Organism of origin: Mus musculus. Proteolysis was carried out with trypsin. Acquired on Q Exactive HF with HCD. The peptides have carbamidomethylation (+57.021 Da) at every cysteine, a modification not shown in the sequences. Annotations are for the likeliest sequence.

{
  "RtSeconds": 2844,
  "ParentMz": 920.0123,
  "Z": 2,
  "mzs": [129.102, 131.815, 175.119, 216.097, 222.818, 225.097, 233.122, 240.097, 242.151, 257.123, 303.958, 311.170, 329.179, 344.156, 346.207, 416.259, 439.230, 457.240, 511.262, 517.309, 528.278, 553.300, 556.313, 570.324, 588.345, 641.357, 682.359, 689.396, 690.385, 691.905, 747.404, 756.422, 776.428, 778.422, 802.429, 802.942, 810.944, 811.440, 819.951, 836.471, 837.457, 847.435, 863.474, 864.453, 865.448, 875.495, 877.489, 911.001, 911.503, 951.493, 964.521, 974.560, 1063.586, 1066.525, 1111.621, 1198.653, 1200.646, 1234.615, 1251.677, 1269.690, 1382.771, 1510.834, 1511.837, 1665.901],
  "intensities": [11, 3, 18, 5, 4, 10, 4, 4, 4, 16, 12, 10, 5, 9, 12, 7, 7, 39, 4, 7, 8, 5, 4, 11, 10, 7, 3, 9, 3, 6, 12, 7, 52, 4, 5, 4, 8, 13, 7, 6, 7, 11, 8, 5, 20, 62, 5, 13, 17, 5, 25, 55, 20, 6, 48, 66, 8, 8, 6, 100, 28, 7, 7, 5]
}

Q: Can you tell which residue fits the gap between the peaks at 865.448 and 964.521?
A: The gap is 99.073, which matches valine (V), residue mass 99.068.

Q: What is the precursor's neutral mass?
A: 1838.010 Da = 2 × (m/z − 1.00728).

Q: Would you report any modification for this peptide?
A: No modifications to list.

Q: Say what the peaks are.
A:
- y(1), 175.119
- internal-SQ, 216.097
- internal-SH, 225.097
- internal-QI, 242.151
- internal-QQ, 257.123
- b(3)-H2O, 311.170
- b(3), 329.179
- internal-SQQ, 344.156
- y(3), 416.259
- b(4)-H2O, 439.230
- b(4), 457.240
- y(4), 517.309
- b(5)-NH3, 553.300
- y(10) 2+, 556.313
- b(5), 570.324
- y(5), 588.345
- b(6), 641.357
- y(6), 689.396
- y(14)-NH3 2+, 747.404
- y(7), 776.428
- y(15)-H2O 2+, 810.944
- y(15)-NH3 2+, 811.440
- y(15) 2+, 819.951
- a(8), 837.457
- b(8)-H2O, 847.435
- y(16) 2+, 863.474
- b(8), 865.448
- y(8), 875.495
- precursor-H2O 2+, 911.001
- precursor-NH3 2+, 911.503
- b(9), 964.521
- y(9), 974.560
- b(10), 1063.586
- y(10), 1111.621
- y(11), 1198.653
- b(12), 1251.677
- y(12), 1269.690
- y(13), 1382.771
- y(14), 1510.834
- y(14) iso1, 1511.837

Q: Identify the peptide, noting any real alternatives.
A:
#1 LSQQIASHVVSTATQLR 0.99

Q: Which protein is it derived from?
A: Reticulon-2 (Rtn2, O70622), residues 358 to 374.

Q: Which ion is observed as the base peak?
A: What appears at m/z 1269.690 is y(12), namely the last 12 residues (ASHVVSTATQLR), charge 1+.

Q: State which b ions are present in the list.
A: b3, b4, b5, b6, b8, b9, b10 and b12.

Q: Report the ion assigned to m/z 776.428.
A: It is y(7) at m/z 776.428: the last 7 residues (STATQLR), charge 1+.